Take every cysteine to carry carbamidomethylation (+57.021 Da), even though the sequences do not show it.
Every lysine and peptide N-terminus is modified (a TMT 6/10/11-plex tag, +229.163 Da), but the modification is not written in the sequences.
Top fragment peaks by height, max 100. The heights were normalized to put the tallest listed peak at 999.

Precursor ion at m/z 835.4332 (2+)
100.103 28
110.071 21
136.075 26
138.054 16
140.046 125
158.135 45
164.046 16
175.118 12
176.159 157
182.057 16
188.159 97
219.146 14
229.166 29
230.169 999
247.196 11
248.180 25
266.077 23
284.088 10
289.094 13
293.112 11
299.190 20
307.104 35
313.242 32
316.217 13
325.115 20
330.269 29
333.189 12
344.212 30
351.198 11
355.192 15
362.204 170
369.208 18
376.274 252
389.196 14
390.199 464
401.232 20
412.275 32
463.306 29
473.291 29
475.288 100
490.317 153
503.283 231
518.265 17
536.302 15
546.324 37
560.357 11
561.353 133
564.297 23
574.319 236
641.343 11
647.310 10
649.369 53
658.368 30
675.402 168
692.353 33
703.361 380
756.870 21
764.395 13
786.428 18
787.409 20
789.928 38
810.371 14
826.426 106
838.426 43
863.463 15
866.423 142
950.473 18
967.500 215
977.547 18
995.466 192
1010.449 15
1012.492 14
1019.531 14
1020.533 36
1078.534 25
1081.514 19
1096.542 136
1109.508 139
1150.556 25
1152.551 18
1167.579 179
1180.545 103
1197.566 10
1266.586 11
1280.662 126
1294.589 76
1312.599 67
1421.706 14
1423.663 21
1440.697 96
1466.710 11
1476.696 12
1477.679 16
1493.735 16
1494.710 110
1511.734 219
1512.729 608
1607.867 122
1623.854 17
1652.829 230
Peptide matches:
  CLAEYENANK, 0.99
Calculated monoisotopic mass: 1668.8547 Da | Share of listed intensity explained: 63% | Backbone bonds with an ion: 9 of 9 | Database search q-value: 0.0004 | From protein: Sorting nexin (NEMVEDRAFT_v1g161158, A7RP73) | Taxon: Nematostella vectensis | Precursor neutral mass: 1668.852 Da
Assignments: 136.075 immonium Y; 230.169 intact tag; 293.112 EY internal; 362.204 a1; 376.274 y1; 390.199 b1; 473.291 y2-NH3; 475.288 a2; 490.317 y2; 503.283 b2; 546.324 a3; 561.353 y3; 574.319 b3; 658.368 y4-NH3; 675.402 y4; 703.361 b4; 786.428 y5-H2O; 787.409 y5-NH3; 826.426 p-H2O++; 838.426 a5; 866.423 b5; 950.473 y6-NH3; 967.500 y6; 995.466 b6; 1078.534 y7-H2O; 1081.514 a7; 1096.542 y7; 1109.508 b7; 1150.556 y8-NH3; 1152.551 a8; 1167.579 y8; 1180.545 b8; 1266.586 a9; 1280.662 y9; 1294.589 b9

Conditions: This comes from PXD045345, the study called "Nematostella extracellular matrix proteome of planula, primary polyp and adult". Sample species: Nematostella vectensis. Conditions of this sample: material: decellularized mesoglea (extracellular matrix). Cleavage enzyme: trypsin. Spectra were acquired on Q Exactive.